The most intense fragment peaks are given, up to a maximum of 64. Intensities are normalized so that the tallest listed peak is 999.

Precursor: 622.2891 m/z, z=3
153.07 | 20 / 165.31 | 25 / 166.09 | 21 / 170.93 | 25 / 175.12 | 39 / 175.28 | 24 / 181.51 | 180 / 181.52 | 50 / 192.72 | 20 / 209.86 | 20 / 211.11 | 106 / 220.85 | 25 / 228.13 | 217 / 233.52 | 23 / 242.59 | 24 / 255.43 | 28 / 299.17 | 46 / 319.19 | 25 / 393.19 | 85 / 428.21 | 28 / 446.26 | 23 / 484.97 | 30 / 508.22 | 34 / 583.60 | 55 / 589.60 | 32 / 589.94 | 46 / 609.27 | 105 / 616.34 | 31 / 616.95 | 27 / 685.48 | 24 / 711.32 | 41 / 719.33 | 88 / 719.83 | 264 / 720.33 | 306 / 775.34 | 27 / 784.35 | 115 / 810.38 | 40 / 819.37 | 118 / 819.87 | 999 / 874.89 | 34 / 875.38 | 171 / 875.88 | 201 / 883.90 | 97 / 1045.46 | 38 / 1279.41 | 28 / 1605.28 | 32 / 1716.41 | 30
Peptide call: VQAEPMREDSITDMSR
Match confidence: fairly high, 90%
Modifications: none
Calculated monoisotopic mass: 1863.8455 Da
Matched intensity: 23%
Cleavages seen: 7 of 15
Source protein: Calcium-dependent protein kinase (CHLRE_19g750597v5, A0A2K3CND8)
Position in protein: 497-512
Protein's organism: Chlamydomonas reinhardtii
Order not shown by the fragments: V1-Q2, P5-I11, M14-S15
Peak identities:
153.07 | 20 "n/a" / 165.31 | 25 "n/a" / 166.09 | 21 "n/a" / 170.93 | 25 "n/a" / 175.12 | 39 "y1" / 175.28 | 24 "n/a" / 181.51 | 180 "n/a" / 181.52 | 50 "n/a" / 192.72 | 20 "n/a" / 209.86 | 20 "n/a" / 211.11 | 106 "b2-NH3" / 220.85 | 25 "n/a" / 228.13 | 217 "b2" / 233.52 | 23 "n/a" / 242.59 | 24 "n/a" / 255.43 | 28 "n/a" / 299.17 | 46 "b3" / 319.19 | 25 "n/a" / 393.19 | 85 "y3" / 428.21 | 28 "b4" / 446.26 | 23 "n/a" / 484.97 | 30 "n/a" / 508.22 | 34 "y4" / 583.60 | 55 "n/a" / 589.60 | 32 "n/a" / 589.94 | 46 "n/a" / 609.27 | 105 "y5" / 616.34 | 31 "n/a" / 616.95 | 27 "n/a" / 685.48 | 24 "n/a" / 711.32 | 41 "n/a" / 719.33 | 88 "y12²⁺" / 719.83 | 264 "n/a" / 720.33 | 306 "n/a" / 775.34 | 27 "y13-NH3²⁺" / 784.35 | 115 "n/a" / 810.38 | 40 "n/a" / 819.37 | 118 "y14²⁺" / 819.87 | 999 "n/a" / 874.89 | 34 "y15-NH3²⁺" / 875.38 | 171 "n/a" / 875.88 | 201 "n/a" / 883.90 | 97 "n/a" / 1045.46 | 38 "n/a" / 1279.41 | 28 "n/a" / 1605.28 | 32 "n/a" / 1716.41 | 30 "n/a"

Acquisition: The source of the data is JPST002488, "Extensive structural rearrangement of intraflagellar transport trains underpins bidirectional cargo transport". The origin of the sample is Chlamydomonas reinhardtii. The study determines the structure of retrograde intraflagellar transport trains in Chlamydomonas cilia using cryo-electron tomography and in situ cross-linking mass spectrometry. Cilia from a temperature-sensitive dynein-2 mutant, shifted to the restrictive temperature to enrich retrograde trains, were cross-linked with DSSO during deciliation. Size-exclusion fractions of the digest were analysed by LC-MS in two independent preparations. Experimental condition: strain: CC-4422 (dhc1b-3, mt+); genotype: dhc1b-3 temperature-sensitive dynein-2 heavy chain mutant; material: cilia; treatment: 34 °C for 10 hours, in situ DSSO cross-linking; medium: Tris-acetate-phosphate (TAP); extract: DSSO cross-linked peptides, size exclusion chromatography fraction; fraction: SEC C4. The sample was digested using trypsin. Acquisition was done on Orbitrap Eclipse.